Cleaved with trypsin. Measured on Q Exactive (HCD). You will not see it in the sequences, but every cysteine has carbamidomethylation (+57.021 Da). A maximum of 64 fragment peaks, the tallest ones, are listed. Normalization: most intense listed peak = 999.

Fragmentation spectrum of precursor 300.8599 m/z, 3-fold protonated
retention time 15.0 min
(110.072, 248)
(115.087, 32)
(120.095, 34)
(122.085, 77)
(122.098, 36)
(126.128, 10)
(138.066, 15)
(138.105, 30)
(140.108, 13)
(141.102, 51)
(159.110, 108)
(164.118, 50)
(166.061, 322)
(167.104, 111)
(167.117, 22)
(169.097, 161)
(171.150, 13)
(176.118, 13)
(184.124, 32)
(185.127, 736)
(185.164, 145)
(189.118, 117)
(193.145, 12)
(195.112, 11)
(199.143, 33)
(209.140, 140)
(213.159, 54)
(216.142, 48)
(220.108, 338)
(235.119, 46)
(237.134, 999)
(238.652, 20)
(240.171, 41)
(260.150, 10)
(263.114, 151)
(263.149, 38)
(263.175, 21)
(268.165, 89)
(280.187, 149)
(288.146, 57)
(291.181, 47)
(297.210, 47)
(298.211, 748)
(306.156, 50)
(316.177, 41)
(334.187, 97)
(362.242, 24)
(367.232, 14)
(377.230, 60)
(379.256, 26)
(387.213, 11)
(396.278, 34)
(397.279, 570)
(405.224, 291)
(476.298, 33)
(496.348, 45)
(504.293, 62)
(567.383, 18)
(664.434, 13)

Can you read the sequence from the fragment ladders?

Precursor m/z 300.8599 at 3+ works out to 899.558 Da neutral mass.

The y series goes from the C-terminus, and its starting value is water plus a proton (19.018):
y1 185.127: +166.109 = R(+10.01)
y2 298.211: +113.084 = L/I
y3 397.279: +99.068 = V
y4 496.348: +99.069 = V
y5 567.383: +71.035 = A
y6 664.434: +97.051 = P
MH+ - last y ion: 236.13 = possibly H + V

b ladder (N-terminus first), start = proton (1.007):
b2 237.134: +236.127 = possibly H + V
b3 334.187: +97.053 = P
b4 405.224: +71.037 = A
b5 504.293: +99.069 = V
From the final b ion to the whole peptide (MH+ minus water): 378.26 = an unresolved gap

From these steps alone: <236.127>PAVVLR(+10.01). Mass does not tell L from I, so L stands for either.

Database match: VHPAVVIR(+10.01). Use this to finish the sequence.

Gap 236.127 -> VH (236.127)
Total: 899.558 Da calculated, 899.558 Da from the precursor.

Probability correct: 99%
Peaks accounted for:
110.072: imm. H
141.102: int(PA-CO)
167.117: y1-H2O
169.097: int(PA)
185.127: y1
185.164: int(VI-CO)
199.143: y3(2+)
209.140: a2
213.159: int(VI)
235.119: int(HP)
237.134: b2
268.165: int(PAV)
298.211: y2
306.156: int(HPA)
316.177: b3-H2O
334.187: b3
367.232: int(PAVV)
377.230: a4
387.213: b4-H2O
397.279: y3
405.224: b4
476.298: a5
496.348: y4
504.293: b5
567.383: y5
664.434: y6